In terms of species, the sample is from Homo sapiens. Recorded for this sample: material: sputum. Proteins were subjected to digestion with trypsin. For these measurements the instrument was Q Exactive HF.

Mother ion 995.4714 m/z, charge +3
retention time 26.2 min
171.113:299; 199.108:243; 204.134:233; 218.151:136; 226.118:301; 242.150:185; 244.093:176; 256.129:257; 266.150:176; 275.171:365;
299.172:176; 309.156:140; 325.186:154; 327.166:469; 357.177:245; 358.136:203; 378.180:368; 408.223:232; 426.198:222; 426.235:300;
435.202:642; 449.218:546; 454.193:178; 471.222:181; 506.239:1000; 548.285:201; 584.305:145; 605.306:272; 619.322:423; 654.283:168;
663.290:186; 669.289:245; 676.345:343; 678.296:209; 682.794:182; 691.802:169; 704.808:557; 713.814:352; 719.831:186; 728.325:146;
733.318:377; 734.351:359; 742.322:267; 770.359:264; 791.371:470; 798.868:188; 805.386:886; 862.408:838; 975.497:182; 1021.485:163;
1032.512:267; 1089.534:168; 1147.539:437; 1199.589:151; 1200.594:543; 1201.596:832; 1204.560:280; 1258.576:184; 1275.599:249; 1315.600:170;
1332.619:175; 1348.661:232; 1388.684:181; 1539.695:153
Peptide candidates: no confident match
Observed mass: 2983.392 Da